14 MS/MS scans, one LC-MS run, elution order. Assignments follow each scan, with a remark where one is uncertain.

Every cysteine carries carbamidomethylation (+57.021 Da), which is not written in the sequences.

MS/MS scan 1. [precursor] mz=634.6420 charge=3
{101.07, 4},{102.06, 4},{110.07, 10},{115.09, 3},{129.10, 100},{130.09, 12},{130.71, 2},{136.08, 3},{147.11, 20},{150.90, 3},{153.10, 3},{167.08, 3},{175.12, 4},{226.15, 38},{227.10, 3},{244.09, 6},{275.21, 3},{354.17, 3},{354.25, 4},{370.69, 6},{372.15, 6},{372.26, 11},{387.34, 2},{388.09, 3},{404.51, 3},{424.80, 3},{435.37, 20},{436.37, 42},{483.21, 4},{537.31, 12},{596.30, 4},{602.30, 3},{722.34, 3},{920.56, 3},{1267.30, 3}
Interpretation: none found

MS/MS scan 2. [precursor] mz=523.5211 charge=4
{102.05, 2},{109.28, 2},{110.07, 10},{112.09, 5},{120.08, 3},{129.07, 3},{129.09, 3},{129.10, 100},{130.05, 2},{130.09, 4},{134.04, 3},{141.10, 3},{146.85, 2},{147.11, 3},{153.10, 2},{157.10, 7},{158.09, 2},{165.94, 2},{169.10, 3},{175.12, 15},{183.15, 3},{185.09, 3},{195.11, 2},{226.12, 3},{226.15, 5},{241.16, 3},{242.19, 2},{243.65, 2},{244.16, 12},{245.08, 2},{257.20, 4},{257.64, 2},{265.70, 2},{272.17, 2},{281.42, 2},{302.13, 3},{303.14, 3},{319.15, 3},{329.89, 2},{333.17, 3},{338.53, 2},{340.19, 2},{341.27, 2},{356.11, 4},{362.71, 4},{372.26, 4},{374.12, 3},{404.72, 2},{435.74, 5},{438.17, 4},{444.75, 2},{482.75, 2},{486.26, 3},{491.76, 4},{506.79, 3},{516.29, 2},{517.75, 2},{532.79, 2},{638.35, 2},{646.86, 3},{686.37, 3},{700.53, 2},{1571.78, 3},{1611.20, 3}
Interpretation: unassigned

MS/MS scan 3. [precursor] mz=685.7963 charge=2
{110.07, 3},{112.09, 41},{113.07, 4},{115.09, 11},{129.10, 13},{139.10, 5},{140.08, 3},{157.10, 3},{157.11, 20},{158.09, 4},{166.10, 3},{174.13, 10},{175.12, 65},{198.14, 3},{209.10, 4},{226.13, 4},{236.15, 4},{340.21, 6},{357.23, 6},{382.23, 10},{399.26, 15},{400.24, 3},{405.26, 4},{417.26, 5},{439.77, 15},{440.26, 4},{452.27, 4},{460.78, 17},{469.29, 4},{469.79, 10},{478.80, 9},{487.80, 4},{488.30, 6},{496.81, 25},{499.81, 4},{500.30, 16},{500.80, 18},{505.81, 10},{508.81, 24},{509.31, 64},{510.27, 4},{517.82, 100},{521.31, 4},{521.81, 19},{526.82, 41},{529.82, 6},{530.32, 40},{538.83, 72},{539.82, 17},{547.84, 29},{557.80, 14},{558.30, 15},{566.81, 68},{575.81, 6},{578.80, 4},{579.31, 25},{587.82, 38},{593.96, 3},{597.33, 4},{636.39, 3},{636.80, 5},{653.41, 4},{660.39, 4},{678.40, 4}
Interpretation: no reliable match

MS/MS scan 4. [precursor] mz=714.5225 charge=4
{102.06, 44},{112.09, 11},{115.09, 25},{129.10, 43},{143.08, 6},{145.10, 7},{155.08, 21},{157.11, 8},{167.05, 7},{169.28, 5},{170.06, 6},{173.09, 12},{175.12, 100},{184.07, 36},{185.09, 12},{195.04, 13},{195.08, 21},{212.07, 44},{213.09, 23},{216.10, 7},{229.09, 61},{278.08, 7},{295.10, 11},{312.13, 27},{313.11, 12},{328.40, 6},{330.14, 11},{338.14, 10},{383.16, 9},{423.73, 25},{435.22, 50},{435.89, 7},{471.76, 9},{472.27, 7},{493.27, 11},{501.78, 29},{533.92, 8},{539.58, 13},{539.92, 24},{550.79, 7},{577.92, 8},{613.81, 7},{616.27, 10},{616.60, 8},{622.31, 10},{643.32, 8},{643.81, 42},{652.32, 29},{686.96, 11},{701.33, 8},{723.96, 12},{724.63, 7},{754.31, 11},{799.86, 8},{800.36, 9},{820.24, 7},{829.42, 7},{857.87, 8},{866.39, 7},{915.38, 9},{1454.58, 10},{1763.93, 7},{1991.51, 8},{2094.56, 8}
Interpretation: NNTAAET(ph)EDDES(ph)DGEDRGGGTSGVRR - 0.90
Fragment ions:
mz,ion
175.12,y(1)
423.73,y(9)^2
501.78,y(10)^2
652.32,y(13)^2
435.22,y(13)^3
857.87,y(16)^2
915.38,y(17)^2
229.09,b(2)
330.14,b(3)
157.11,y(1)-H2O
829.42,y(9)-NH3
493.27,y(10)-NH3^2
550.79,y(11)-NH3^2
643.32,y(13)-H2O^2
643.81,y(13)-NH3^2
701.33,y(14)-NH3^2
866.39,y(17)-H3PO4^2
212.07,b(2)-NH3
312.13,b(3)-H2O
313.11,b(3)-NH3
383.16,b(4)-H2O
115.09,int. AA-CO
143.08,int. AA
145.10,int. TA-CO
155.08,int. TA-H2O
173.09,int. TA
216.10,int. NT
102.06,immonium E
112.09,immonium R-NH3

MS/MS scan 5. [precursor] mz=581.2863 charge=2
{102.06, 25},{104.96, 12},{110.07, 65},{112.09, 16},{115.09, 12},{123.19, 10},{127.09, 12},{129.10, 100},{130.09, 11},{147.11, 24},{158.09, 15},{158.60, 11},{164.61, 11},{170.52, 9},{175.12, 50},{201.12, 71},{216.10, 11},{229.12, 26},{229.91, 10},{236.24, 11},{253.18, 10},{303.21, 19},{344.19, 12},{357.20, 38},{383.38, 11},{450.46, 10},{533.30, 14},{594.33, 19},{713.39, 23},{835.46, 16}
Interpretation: unidentified

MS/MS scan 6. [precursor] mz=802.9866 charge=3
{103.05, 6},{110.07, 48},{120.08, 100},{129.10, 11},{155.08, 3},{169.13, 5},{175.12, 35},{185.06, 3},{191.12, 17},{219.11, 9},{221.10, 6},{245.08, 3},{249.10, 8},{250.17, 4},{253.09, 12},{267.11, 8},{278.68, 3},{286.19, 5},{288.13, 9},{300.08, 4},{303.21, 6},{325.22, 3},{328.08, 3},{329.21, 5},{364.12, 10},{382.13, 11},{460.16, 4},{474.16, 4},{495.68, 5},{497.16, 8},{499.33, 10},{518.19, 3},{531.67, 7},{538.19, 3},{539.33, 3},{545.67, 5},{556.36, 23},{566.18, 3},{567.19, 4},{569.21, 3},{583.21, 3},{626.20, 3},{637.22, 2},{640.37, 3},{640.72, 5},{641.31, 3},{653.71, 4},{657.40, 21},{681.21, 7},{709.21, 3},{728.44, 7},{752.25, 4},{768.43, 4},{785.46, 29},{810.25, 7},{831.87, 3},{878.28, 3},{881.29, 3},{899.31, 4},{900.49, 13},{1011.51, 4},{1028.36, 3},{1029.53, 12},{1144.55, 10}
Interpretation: no confident match

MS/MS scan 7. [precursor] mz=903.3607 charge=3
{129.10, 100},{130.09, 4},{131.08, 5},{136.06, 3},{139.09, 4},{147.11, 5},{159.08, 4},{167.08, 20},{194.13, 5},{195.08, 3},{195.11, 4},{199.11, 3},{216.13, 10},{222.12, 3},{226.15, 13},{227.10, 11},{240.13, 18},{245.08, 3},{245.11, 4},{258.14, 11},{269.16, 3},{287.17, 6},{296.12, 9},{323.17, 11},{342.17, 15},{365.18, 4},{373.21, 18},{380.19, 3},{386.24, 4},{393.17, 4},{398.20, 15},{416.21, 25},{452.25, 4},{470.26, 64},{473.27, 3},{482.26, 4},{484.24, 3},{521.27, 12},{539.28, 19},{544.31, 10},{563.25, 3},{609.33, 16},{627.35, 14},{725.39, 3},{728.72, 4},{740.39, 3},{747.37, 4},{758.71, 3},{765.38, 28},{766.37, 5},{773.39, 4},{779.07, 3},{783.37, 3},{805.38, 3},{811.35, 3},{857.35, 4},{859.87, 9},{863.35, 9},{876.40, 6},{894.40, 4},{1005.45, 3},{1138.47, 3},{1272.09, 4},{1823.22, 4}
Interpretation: unidentified

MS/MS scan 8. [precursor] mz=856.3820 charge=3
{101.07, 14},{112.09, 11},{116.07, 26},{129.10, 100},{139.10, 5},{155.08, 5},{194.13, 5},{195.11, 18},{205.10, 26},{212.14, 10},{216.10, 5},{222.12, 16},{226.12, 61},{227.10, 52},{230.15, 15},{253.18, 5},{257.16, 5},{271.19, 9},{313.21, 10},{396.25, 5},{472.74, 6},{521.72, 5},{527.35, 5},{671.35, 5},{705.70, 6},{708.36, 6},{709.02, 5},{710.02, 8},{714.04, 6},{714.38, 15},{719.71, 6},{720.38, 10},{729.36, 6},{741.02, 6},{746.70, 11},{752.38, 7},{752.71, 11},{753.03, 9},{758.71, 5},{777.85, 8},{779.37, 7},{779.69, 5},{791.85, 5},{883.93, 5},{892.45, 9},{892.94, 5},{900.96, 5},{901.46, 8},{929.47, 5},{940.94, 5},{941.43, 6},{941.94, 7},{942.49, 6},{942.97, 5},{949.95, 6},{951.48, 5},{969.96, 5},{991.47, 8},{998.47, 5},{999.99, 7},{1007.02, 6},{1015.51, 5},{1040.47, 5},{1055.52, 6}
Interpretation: unknown

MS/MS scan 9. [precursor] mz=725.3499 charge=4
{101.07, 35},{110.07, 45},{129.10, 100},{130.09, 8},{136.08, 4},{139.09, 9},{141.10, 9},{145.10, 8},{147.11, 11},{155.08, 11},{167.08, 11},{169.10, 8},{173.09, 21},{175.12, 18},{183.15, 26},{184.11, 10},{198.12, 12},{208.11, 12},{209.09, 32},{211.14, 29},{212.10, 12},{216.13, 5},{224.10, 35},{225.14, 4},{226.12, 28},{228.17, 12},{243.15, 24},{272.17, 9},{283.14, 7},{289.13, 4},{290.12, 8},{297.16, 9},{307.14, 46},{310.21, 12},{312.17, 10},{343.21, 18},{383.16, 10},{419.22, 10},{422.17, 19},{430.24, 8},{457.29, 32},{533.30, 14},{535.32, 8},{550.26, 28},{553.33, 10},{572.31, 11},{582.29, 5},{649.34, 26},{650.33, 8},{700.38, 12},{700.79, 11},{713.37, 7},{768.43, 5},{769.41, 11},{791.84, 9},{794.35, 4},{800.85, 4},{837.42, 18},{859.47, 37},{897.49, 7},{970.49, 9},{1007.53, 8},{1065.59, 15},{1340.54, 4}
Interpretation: NKS(ph)TSSAMSGSHQDLSVIQPIVKDCK isolated at M+1 - 0.90
Fragment ions:
mz,ion
147.11,y(1)
307.14,y(2)
422.17,y(3)
550.26,y(4)
649.34,y(5)
859.47,y(7)
430.24,y(7)^2
243.15,b(2)
129.10,y(1)-H2O
130.09,y(1)-NH3
289.13,y(2)-H2O
290.12,y(2)-NH3
970.49,y(8)-NH3
225.14,b(2)-H2O
226.12,b(2)-NH3
312.17,b(3)-H3PO4
700.79,b(14)-H3PO4^2
800.85,b(16)-H3PO4^2
310.21,int. PIV
553.33,int. PIVKD
713.37,int. PIVKDC
101.07,immonium Q
110.07,immonium H

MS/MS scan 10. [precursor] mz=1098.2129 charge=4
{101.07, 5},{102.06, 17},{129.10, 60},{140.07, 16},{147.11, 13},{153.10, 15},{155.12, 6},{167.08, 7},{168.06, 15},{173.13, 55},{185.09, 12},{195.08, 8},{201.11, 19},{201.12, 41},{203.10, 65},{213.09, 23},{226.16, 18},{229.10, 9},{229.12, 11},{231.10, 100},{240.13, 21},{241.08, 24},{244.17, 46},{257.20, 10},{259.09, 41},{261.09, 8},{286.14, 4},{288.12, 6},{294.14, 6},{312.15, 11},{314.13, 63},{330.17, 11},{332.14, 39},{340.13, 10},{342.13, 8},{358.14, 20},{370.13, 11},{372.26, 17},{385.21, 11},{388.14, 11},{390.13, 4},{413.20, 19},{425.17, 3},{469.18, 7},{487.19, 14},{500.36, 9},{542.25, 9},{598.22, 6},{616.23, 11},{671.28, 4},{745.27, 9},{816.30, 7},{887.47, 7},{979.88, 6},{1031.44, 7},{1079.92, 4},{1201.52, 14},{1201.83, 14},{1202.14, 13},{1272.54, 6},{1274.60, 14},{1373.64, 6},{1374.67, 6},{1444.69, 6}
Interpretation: not identified

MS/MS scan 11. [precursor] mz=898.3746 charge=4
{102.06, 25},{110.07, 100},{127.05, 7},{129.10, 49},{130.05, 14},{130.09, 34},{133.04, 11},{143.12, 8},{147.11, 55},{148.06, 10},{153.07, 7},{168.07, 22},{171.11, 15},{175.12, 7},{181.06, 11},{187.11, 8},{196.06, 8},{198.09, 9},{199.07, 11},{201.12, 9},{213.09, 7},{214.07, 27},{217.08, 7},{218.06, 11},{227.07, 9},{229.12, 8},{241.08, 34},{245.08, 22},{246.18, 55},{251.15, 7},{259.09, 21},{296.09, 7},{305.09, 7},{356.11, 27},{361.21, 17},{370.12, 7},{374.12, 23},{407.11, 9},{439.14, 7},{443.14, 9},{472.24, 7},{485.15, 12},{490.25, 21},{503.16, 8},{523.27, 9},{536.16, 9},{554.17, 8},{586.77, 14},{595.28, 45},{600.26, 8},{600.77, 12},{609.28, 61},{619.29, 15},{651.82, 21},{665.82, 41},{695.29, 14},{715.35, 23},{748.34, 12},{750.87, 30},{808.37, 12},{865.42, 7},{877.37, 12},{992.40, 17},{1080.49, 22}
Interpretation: no reliable match

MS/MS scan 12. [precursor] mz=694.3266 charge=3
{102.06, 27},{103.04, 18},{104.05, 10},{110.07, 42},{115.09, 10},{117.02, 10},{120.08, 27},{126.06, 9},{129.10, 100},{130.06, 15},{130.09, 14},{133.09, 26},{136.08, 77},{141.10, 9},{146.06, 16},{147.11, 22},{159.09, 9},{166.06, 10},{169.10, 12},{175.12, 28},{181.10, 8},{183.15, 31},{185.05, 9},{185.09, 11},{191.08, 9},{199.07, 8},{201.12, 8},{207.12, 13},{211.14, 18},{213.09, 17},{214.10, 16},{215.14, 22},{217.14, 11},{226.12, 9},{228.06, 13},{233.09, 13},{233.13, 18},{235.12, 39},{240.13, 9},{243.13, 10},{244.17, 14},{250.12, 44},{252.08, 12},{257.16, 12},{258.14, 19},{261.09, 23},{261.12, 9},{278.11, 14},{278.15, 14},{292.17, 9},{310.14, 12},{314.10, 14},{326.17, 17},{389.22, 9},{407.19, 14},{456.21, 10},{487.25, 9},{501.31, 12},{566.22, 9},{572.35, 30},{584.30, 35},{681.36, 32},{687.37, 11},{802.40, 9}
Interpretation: NYDPYKPLDIT(ph)PPPDQK - 0.85; another sequence or form - 0.15
Fragment ions:
mz,ion
147.11,y(1)
487.25,y(4)
584.30,y(5)
681.36,y(6)
278.11,b(2)
129.10,y(1)-H2O
130.09,y(1)-NH3
257.16,y(2)-H2O
258.14,y(2)-NH3
261.09,b(2)-NH3
250.12,a(2)
292.17,int. PPP
310.14,int. PPD
326.17,int. PLD
389.22,int. PYK
407.19,int. PPPD
136.08,immonium Y

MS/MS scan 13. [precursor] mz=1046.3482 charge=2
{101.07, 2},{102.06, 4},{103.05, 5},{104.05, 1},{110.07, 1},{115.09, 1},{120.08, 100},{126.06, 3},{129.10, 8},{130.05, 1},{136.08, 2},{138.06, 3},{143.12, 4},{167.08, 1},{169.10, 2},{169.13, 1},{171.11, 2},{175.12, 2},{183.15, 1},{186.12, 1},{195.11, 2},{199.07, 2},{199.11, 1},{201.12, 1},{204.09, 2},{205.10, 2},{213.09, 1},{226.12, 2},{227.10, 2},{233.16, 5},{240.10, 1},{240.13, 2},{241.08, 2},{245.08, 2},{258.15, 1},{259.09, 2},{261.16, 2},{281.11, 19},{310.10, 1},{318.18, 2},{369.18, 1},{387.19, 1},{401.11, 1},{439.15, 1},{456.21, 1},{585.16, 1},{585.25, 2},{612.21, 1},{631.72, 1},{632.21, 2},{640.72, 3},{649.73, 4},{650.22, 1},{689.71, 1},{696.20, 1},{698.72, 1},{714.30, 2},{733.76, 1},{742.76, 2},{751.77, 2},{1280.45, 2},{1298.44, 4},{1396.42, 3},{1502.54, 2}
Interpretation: unknown

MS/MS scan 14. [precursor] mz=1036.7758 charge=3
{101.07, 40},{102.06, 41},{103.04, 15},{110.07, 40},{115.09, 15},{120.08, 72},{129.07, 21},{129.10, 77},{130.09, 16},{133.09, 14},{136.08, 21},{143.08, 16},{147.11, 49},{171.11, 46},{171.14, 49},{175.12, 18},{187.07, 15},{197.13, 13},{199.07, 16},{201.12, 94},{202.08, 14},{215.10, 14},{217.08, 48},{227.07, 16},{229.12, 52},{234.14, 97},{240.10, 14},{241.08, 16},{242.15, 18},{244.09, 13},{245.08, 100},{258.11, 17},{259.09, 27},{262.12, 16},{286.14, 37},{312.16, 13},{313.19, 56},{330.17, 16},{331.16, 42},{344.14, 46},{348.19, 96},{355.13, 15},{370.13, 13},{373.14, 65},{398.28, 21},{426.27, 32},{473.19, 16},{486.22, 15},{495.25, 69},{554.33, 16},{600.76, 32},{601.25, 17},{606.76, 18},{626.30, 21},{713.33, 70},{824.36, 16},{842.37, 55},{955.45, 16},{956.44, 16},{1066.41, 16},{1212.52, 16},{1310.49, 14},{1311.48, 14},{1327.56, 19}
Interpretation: none found

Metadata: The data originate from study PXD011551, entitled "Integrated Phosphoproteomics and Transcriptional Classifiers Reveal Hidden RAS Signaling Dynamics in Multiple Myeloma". Material from Homo sapiens was analysed. Experimental condition: health: multiple myeloma; strain: MM.1S; extract: phosphopeptide enrichment (Fe3+-IMAC). The protein sample was treated with trypsin for digestion. Precursors were fragmented using HCD; instrument: Q Exactive Plus.